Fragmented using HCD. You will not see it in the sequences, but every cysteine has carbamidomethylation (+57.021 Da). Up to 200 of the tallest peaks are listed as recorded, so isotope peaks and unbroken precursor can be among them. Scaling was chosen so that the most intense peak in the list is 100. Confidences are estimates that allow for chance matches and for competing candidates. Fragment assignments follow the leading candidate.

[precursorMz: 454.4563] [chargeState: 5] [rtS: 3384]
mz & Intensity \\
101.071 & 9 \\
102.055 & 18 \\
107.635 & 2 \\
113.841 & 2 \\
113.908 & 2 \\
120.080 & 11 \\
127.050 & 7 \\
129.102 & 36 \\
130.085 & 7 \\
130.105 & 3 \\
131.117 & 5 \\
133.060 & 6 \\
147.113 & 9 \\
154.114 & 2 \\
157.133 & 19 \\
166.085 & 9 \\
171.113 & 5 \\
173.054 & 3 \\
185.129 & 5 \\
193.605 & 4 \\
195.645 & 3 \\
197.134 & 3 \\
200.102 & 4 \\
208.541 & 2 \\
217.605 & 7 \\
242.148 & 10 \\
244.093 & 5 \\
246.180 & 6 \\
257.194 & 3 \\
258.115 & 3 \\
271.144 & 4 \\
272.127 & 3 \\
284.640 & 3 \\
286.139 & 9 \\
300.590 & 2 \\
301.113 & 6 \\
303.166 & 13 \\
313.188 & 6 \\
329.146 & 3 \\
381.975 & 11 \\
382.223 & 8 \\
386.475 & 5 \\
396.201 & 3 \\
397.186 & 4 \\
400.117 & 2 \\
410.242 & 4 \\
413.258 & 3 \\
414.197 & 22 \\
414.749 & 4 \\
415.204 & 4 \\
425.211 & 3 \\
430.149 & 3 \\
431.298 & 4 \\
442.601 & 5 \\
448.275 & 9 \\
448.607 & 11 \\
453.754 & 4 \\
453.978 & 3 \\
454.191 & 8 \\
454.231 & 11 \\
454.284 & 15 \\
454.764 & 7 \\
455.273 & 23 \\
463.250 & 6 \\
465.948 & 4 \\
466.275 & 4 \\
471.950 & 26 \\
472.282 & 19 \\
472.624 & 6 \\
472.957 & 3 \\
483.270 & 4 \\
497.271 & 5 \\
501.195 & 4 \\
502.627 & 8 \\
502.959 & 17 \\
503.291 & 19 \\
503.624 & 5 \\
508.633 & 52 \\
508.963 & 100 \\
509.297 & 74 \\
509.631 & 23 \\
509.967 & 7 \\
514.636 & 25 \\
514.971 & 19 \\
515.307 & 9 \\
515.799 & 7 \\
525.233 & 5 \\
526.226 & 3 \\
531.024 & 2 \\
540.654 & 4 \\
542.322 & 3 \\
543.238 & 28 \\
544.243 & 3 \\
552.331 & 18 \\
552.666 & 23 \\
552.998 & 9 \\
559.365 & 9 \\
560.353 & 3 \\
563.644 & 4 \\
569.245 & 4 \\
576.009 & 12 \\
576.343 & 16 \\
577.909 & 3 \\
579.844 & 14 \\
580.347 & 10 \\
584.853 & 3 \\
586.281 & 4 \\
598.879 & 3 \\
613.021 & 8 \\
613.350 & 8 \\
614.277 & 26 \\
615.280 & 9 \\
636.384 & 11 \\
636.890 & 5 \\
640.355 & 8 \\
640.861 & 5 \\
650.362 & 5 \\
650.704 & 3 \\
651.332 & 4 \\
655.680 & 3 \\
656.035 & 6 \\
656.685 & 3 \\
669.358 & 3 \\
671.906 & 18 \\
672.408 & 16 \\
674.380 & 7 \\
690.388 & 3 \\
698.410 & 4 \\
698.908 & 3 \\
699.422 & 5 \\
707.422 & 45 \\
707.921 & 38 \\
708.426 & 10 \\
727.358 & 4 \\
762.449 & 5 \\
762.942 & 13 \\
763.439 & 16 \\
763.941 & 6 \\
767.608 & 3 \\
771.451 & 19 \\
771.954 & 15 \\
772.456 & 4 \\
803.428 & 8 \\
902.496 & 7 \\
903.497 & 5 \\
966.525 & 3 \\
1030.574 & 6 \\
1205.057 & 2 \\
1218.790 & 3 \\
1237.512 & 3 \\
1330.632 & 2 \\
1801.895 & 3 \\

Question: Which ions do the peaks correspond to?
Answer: 147.113 y1 +K; 246.180 y2 +V; 431.298 y4 +GK; 674.380 y6 +DQ; 803.428 y7 +E; 902.496 y8 +V; 1030.574 y9 +K; 515.799 y9²⁺; 579.844 y10²⁺ +K; 636.384 y11²⁺ +I; 671.906 y12²⁺ +A; 448.275 y12³⁺; 707.422 y13²⁺ +A; 471.950 y13³⁺; 771.451 y14²⁺ +Q; 514.636 y14³⁺; 552.331 y15³⁺ +I; 576.009 y16³⁺ +A; 171.113 b2 +LG; 286.139 b3 +D; 414.197 b4 +Q; 543.238 b5 +E; 614.277 b6 +A; 727.358 b7 +I; 129.102 y1-H2O; 130.085 y1-NH3; 542.322 y5-NH3; 698.410 y13-H2O²⁺; 762.449 y14-H2O²⁺; 762.942 y14-NH3²⁺; 525.233 b5-H2O; 586.281 a6; 301.113 GDQ internal; 313.188 AIQ internal; 329.146 QEA internal; 101.071 imm. Q; 102.055 imm. E; 130.105 y1-H2O 13C; 415.204 b4 13C; 448.607 y12³⁺ 13C; 472.282 y13³⁺ 13C; 514.971 y14³⁺ 13C; 515.307 y14³⁺ 13C2; 544.243 b5 13C; 552.666 y15³⁺ 13C; 552.998 y15³⁺ 13C2; 576.343 y16³⁺ 13C; 580.347 y10²⁺ 13C; 615.280 b6 13C; 636.890 y11²⁺ 13C; 672.408 y12²⁺ 13C; 698.908 y13-H2O²⁺ 13C; 707.921 y13²⁺ 13C; 708.426 y13²⁺ 13C2; 763.439 y14-NH3²⁺ 13C; 763.941 y14-NH3²⁺ 13C2; 771.954 y14²⁺ 13C; 772.456 y14²⁺ 13C2; 903.497 y8 13C

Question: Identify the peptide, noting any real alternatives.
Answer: LGDQEAIQAAIKKVEDQGKVK
Match probability: 99%

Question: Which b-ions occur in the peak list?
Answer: b2, b3, b4, b5, b6 and b7.

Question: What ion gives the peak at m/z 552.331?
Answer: The peak at m/z 552.331 comes from y15³⁺, that is, the last 15 residues (IQAAIKKVEDQGKVK), charge 3+.